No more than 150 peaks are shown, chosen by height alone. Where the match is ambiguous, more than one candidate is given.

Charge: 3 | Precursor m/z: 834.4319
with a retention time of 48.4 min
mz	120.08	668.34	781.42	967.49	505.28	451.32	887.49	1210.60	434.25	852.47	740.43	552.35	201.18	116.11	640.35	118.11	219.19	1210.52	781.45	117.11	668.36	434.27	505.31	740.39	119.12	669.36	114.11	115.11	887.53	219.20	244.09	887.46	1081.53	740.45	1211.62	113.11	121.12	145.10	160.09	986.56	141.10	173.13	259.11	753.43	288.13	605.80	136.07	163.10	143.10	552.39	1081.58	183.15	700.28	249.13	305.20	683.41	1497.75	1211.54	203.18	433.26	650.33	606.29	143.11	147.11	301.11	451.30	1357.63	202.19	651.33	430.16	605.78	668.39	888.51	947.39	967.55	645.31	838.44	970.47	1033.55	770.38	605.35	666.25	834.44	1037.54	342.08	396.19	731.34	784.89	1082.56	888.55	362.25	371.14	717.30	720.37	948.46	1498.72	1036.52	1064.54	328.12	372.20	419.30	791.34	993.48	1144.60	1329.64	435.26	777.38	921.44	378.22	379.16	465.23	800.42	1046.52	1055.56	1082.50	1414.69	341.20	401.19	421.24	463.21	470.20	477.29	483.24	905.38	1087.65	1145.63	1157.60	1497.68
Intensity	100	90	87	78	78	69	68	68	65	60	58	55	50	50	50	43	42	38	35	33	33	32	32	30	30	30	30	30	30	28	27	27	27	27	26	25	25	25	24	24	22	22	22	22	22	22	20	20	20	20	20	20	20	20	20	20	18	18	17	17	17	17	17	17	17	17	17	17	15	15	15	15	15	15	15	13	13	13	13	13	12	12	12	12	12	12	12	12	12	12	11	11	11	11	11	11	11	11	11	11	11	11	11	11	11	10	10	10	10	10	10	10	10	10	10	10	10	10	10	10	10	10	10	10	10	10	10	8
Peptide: (itraq8)-EAYLADNEFGTVFGMTK(itraq8) [near certain]
Calculated monoisotopic mass: 2500.2769 Da | Mass error: -1.2 ppm | Explained intensity: 35% | Precursor neutral mass: 2500.274 Da
Annotated peaks: reporter (113.11) | reporter (114.11) | reporter (115.11) | reporter (116.11) | reporter (117.11) | reporter (118.11) | reporter (119.12) | reporter (121.12) | Imm-Y (136.07) | internal ADN (301.11) | internal ADNE (430.16) | b1 (434.25) | y1 (451.32) | a2 (477.29) | a3 (640.35) | b3 (668.36) | y3 (683.41) | y4 (740.43) | b4 (781.45) | p 3+ (834.44) | b5 (852.47) | y5 (887.49) | b6 (967.49) | y6 (986.56) | b7-NH3 (1064.54) | b7 (1081.53) | b8 (1210.60) | b9 (1357.63) | b10 (1414.69) | b11-NH3 (1498.72)

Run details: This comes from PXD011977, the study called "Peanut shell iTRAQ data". Origin (species): Arachis hypogaea. Conditions of this sample: run type: fraction series; material: shell; extract: high-pH reversed-phase peptide fraction; itraq channels: mixed treatment conditions. The peptides result from digestion with trypsin. Note that the instrument was TripleTOF 5600.